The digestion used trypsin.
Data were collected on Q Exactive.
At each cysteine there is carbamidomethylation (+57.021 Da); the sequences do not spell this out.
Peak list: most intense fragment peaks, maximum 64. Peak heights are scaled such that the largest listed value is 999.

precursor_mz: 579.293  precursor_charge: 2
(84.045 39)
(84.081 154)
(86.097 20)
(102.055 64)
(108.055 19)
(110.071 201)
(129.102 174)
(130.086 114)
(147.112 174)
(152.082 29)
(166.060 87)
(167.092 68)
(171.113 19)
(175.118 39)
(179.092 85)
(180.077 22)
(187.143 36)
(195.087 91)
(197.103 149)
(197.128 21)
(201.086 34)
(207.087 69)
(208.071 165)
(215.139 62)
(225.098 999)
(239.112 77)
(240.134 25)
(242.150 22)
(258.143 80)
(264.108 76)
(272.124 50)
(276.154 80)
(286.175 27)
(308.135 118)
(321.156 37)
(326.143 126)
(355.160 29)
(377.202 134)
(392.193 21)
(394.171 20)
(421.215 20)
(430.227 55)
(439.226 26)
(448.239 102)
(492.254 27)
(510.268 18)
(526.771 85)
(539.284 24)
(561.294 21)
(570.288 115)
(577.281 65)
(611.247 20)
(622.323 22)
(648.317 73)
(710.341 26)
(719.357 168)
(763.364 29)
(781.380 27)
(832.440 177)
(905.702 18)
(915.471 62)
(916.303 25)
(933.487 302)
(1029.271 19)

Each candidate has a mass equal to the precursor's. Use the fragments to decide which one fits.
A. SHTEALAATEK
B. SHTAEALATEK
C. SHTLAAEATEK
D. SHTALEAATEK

SHTLAAEATEK, listed as C.

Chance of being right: 0.99
Fragment assignments: b2 at 225.10; y9 at 933.49; immonium H at 110.07; y8 at 832.44; y1 at 147.11; y1-H2O at 129.10; y7 at 719.36; immonium K-NH3 at 84.08; a2 at 197.10; y3 at 377.20; b3 at 326.14; b3-H2O at 308.14; p-H2O++ at 570.29; y1-NH3 at 130.09; y4 at 448.24; y10-H2O++ at 526.77; y2 at 276.15; y2-H2O at 258.14; int. HT at 239.11; y6 at 648.32; b2-H2O at 207.09; y5 at 577.28; immonium E at 102.06; y9-H2O at 915.47; int. TL at 215.14; y4-H2O at 430.23; int. AAE at 272.12; immonium E-H2O at 84.05; int. TL-CO at 187.14; int. AE at 201.09; b8-H2O at 763.36; b5-H2O at 492.25; b8 at 781.38; int. TLA at 286.18; b4 at 439.23; b7 at 710.34; int. TL-H2O at 197.13; immonium L/I at 86.10; b4-H2O at 421.22; b5 at 510.27